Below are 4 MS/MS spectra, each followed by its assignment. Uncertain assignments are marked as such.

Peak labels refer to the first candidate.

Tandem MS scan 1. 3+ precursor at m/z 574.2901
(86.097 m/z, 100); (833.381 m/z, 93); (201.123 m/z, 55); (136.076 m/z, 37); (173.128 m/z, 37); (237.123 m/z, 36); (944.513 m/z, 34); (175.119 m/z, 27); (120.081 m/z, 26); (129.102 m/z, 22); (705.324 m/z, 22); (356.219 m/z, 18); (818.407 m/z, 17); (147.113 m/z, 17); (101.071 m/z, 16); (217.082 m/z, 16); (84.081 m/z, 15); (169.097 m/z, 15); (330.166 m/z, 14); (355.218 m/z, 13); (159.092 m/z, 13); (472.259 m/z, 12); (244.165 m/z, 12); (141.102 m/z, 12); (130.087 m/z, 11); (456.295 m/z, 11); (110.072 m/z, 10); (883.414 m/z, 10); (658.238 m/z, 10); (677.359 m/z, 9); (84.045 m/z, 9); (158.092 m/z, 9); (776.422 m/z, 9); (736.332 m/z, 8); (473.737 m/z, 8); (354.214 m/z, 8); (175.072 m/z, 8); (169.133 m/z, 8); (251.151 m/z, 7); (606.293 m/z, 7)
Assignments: no assignments
Hits: unidentified

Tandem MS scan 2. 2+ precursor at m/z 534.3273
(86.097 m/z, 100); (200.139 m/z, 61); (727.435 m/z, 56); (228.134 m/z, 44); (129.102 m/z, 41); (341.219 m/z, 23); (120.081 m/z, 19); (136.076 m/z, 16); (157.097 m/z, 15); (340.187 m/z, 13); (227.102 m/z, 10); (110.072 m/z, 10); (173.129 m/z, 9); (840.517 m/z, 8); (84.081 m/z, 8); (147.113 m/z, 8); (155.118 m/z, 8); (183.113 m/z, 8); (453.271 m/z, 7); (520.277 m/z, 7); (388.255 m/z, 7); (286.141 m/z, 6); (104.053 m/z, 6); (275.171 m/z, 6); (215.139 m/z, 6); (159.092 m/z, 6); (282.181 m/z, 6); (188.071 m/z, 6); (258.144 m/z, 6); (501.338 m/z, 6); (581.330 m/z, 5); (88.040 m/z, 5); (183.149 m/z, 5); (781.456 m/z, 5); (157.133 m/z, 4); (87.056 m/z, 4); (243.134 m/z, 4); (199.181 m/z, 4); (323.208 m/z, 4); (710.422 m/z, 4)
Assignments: 147.113 y1 +K, 275.171 y2 +Q, 388.255 y3 +L, 501.338 y4 +I, 727.435 y6 +PE, 840.517 y7 +I, 228.134 b2 +NL, 341.219 b3 +I, 129.102 y1-H2O, 258.144 y2-NH3, 323.208 b3-H2O, 87.056 a1, 200.139 a2, 215.139 EI-CO internal, 227.102 PE internal, 243.134 EI internal, 340.187 IPE internal, 453.271 LIPE internal, 581.330 PEILQ internal, 84.081 imm. K-NH3, 86.097 imm. L/I
Hits:
1. NLIPEILQK | 95%
Monoisotopic mass: 1066.6386 Da
Explained intensity: 74%
Order not fixed by the main ion series: N1-L2, P4-E5

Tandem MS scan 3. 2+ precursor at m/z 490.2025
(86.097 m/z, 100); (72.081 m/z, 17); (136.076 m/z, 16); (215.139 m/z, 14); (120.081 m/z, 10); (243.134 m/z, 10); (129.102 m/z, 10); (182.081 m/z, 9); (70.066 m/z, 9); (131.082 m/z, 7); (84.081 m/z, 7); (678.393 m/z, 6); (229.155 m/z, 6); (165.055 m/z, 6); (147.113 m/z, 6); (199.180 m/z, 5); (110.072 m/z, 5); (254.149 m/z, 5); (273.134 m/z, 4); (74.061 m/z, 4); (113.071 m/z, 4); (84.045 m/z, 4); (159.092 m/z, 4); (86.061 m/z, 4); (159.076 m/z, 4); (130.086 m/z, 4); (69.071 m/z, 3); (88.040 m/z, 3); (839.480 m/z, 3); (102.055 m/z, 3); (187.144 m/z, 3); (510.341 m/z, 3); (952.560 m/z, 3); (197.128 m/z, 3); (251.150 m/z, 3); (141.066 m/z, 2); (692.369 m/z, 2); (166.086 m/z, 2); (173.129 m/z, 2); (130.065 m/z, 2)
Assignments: no assignments
Hits: no confident match

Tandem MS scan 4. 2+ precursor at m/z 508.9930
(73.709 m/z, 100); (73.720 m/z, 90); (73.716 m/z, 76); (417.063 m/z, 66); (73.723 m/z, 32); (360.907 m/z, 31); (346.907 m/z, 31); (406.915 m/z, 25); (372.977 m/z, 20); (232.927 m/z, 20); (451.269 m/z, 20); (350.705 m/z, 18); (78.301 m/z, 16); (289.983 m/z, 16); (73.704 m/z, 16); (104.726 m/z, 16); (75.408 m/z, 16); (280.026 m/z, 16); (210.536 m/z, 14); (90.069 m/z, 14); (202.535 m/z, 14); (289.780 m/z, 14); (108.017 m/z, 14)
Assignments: no assignments
Hits: unassigned

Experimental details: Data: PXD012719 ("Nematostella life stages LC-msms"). Organism(s): Nematostella vectensis. Proteins were digested with trypsin. Tandem mass spectra were obtained on Q Exactive. Multiply charged fragments may be listed at their singly charged m/z, since the data were charge-deconvoluted.